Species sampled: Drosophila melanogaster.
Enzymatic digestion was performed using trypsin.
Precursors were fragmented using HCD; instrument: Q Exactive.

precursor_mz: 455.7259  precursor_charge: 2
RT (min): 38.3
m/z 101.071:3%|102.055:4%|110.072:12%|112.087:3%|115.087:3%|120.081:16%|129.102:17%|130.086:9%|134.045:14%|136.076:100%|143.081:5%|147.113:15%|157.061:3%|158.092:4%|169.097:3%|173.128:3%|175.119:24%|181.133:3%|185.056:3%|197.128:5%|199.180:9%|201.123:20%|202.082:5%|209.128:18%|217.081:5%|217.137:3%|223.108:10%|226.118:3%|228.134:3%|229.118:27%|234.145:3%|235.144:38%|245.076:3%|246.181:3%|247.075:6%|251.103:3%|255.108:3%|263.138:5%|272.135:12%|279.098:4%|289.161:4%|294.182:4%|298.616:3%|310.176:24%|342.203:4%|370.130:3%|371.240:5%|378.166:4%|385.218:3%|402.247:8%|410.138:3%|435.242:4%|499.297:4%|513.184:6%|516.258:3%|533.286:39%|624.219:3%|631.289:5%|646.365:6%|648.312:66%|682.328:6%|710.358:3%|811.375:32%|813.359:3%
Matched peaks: R-NH3 immonium = 112.087, Y immonium = 136.076, y(1)-NH3 = 158.092, y(1) = 175.119, int. IN = 228.134, a(2) = 235.144, int. DM = 247.075, int. YD-CO = 251.103, b(2) = 263.138, y(2)-NH3 = 272.135, int. YD = 279.098, y(2) = 289.161, b(3) = 378.166, y(3)-NH3 = 385.218, y(3) = 402.247, int. YDM = 410.138, y(4)-NH3 = 516.258, y(4) = 533.286, y(5)-NH3 = 631.289, y(5) = 648.312, y(6) = 811.375
Best hit: VYDMINR
Assignment confidence: firm
Precursor error: -0.6 ppm | Explained intensity: 55% | Bonds covered: 6 of 6 | Precursor neutral mass: 909.437 Da | Order not fixed by the main ion series: none